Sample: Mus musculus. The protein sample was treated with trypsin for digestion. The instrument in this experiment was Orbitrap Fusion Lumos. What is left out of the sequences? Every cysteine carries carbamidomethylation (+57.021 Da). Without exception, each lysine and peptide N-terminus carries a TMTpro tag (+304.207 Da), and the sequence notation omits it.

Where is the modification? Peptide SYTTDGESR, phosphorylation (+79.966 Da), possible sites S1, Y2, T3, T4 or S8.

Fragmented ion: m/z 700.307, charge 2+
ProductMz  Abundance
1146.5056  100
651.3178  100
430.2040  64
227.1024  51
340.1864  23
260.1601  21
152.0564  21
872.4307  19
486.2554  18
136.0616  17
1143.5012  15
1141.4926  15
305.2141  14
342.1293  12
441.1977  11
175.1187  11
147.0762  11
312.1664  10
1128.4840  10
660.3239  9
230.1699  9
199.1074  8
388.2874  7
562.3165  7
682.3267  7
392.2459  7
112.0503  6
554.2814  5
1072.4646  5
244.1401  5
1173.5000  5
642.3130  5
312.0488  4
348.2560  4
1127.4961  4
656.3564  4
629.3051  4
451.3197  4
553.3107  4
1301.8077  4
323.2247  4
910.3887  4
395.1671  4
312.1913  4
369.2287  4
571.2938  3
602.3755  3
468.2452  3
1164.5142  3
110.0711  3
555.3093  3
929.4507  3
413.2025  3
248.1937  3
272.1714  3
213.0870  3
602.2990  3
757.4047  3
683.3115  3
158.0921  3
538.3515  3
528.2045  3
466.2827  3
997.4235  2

The evidence from b4 at 757.4047, b5 at 872.4307 and b6 at 929.4507 fits S8 and not T4. Checked against b3 at 656.3564, b5 at 872.4307 and b6 at 929.4507: S8 fits, no fit for T3. The modification must be on S8, not on Y2, to fit b2 at 555.3093, b3 at 656.3564 and b5 at 872.4307. Answer: S8 (SYTTDGES[+79.9663]R).

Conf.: 99%
Ions assigned:
- y1-NH3, 158.09
- y1, 175.12
- y2-H3PO4, 244.14
- whole tag, 305.21
- b1, 392.25
- y4-H3PO4, 430.20
- b2, 555.31
- precursor-H3PO4++, 651.32
- b3, 656.36
- b4, 757.40
- b5, 872.43
- y8-H3PO4, 910.39
- b6, 929.45